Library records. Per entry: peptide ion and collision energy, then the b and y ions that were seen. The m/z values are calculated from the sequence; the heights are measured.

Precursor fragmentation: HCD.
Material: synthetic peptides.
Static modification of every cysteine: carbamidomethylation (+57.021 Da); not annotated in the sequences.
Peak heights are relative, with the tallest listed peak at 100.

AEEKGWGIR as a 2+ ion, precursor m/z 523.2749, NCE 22
175.119, 25 [y1] | 201.087, 25 [b2] | 330.130, 15 [b3] | 345.224, 15 [y3] | 358.714, 25 [y6^2] | 423.235, 100 [y7^2] | 458.225, 9 [b4] | 487.756, 13 [y8^2] | 531.304, 14 [y4] | 588.325, 63 [y5]
716.420, 23 [y6] | 845.463, 36 [y7] | 871.431, 7 [b8]

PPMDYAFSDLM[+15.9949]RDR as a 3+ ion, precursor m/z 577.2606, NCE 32
175.119, 49 [y1] | 195.113, 8 [b2] | 290.146, 5 [y2] | 326.153, 3 [b3] | 353.687, 42 [y5^2] | 441.180, 19 [b4] | 454.716, 3 [y7^2] | 528.251, 10 [y8^2] | 563.769, 15 [y9^2] | 604.244, 5 [b5]
645.301, 47 [y10^2] | 675.281, 12 [b6] | 702.814, 63 [y11^2] | 706.366, 5 [y5] | 768.334, 61 [y12^2] | 778.331, 5 [b13^2] | 816.861, 100 [y13^2] | 822.349, 3 [b7] | 1024.408, 10 [b9]

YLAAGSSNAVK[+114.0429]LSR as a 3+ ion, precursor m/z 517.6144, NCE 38
175.119, 31 [y1] | 262.151, 28 [y2] | 277.155, 44 [b2] | 348.192, 14 [b3] | 358.724, 5 [y5^2] | 375.235, 49 [y3] | 476.250, 5 [b5] | 617.373, 100 [y4] | 716.441, 76 [y5] | 787.478, 60 [y6]
901.521, 45 [y7] | 988.553, 33 [y8] | 1075.585, 10 [y9] | 1132.607, 24 [y10] | 1203.644, 6 [y11]

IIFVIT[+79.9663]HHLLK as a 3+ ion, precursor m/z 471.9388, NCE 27
147.113, 9 [y1] | 227.175, 27 [b2] | 260.197, 8 [y2] | 324.203, 1 [y5^2] | 373.281, 4 [y3] | 374.244, 2 [b3] | 414.710, 1 [y6^2] | 471.252, 8 [y7^2] | 510.340, 6 [y4] | 520.786, 14 [y8^2]
577.810, 1 [b9^2] | 594.320, 100 [y9^2] | 647.399, 7 [y5] | 650.862, 22 [y10^2] | 828.413, 3 [y6] | 941.497, 6 [y7] | 1040.565, 1 [y8] | 1041.528, 4 [b8]

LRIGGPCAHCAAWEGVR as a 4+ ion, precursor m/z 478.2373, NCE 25
175.119, 6 [y1] | 274.187, 2 [y2] | 323.669, 6 [y5^2] | 331.209, 49 [y3] | 374.848, 5 [b10^3] | 398.527, 2 [b11^3] | 460.251, 39 [y4] | 471.877, 1 [y12^3] | 481.753, 2 [b9^2] | 484.233, 5 [b13^3]
497.319, 5 [b5] | 561.768, 13 [b10^2] | 578.769, 1 [y10^2] | 597.287, 40 [b11^2] | 632.806, 100 [b12^2] | 646.331, 22 [y5] | 658.785, 3 [y11^2] | 707.311, 1 [y12^2] | 725.845, 24 [b13^2]

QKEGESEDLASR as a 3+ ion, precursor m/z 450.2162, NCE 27
175.119, 8 [y1] | 223.640, 8 [y4^2] | 262.151, 30 [y2] | 333.188, 100 [y3] | 446.272, 50 [y4] | 452.188, 8 [b8^2] | 561.299, 81 [y5] | 572.267, 2 [b5] | 610.791, 6 [y11^2] | 659.299, 3 [b6]
690.342, 13 [y6] | 777.374, 9 [y7] | 788.342, 1 [b7] | 903.369, 13 [b8] | 963.438, 3 [y9]

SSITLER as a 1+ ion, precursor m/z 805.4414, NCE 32
175.119, 100 [y1] | 288.155, 12 [b3] | 304.162, 8 [y2] | 389.203, 47 [b4] | 417.246, 6 [y3] | 502.287, 11 [b5]

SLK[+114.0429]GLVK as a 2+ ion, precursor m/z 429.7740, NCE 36
147.113, 99 [y1] | 201.123, 27 [b2] | 246.181, 49 [y2] | 359.265, 15 [y3] | 416.287, 100 [y4] | 443.261, 26 [b3] | 500.283, 4 [b4] | 613.367, 10 [b5] | 658.425, 88 [y5] | 771.509, 6 [y6]

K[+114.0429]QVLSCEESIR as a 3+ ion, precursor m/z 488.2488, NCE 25
175.119, 17 [y1] | 288.203, 8 [y2] | 292.182, 6 [b4^2] | 335.698, 12 [b5^2] | 371.204, 16 [b2] | 375.235, 49 [y3] | 397.179, 30 [y6^2] | 415.713, 3 [b6^2] | 440.695, 22 [y7^2] | 470.272, 51 [b3]
480.234, 8 [b7^2] | 497.237, 5 [y8^2] | 504.278, 94 [y4] | 583.356, 51 [b4] | 633.320, 100 [y5] | 670.388, 33 [b5] | 793.351, 32 [y6] | 830.419, 18 [b6] | 880.383, 35 [y7] | 959.461, 7 [b7]
993.467, 4 [y8]